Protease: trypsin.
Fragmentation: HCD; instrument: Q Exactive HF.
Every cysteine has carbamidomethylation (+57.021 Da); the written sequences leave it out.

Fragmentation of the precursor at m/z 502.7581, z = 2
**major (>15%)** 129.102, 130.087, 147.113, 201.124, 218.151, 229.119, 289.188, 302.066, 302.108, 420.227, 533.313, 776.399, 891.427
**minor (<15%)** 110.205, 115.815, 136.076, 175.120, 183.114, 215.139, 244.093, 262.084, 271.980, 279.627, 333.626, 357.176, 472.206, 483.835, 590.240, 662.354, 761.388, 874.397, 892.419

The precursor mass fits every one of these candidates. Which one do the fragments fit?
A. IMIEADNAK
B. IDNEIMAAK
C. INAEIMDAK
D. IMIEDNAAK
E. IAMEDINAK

Answer B: IDNEIMAAK.

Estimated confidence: 99%
Fragment assignments:
mz,ion
129.102,y1-H2O
130.087,y1-NH3
147.113,y1
201.124,a2
218.151,y2
229.119,b2
244.093,int. NE
289.188,y3
357.176,int. NEI
420.227,y4
472.206,b4
533.313,y5
662.354,y6
776.399,y7
874.397,y8-NH3
891.427,y8